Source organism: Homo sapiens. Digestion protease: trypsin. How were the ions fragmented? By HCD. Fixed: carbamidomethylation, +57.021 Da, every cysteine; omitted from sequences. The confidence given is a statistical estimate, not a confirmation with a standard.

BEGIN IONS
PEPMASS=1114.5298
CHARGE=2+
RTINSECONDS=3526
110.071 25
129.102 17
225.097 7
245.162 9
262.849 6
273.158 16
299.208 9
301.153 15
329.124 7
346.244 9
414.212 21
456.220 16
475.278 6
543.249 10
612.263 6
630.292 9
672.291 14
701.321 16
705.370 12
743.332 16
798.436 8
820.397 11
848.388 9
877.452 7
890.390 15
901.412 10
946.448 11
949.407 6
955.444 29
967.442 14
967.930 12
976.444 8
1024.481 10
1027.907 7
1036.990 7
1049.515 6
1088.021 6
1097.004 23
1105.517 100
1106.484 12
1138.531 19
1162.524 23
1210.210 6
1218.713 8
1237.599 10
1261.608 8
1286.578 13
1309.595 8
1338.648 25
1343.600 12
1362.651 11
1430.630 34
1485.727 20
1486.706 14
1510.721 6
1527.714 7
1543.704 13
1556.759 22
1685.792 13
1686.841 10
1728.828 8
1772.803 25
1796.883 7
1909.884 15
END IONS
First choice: [+42.0106]-LYHSEAFTVNFGDTEEAKK (almost certain)
Mods: acetylation on the N-terminus
Chemical formula: C100H146N24O34
Calculated mass: 2227.0433 Da
Matched intensity: 54%
Species: Homo sapiens
Measured neutral mass: 2227.045 Da
Stretches of unproven order: F11-G12, T14-E15, A17-K19
Fragment assignments: 110.071 is H immonium, 129.102 is y_1-H2O, 225.097 is HS internal, 301.153 is b_2-H2O, 346.244 is y_3, 456.220 is b_3, 475.278 is y_4, 543.249 is b_4, 672.291 is b_5, 705.370 is y_6, 743.332 is b_6, 820.397 is y_7, 890.390 is b_7, 946.448 is y_17-H2O++, 955.444 is y_17++, 1024.481 is y_9, 1036.990 is y_18++, 1105.517 is p-H2O++, 1138.531 is y_10, 1237.599 is y_11, 1338.648 is y_12, 1485.727 is y_13, 1556.759 is y_14, 1685.792 is y_15, 1772.803 is y_16, 1909.884 is y_17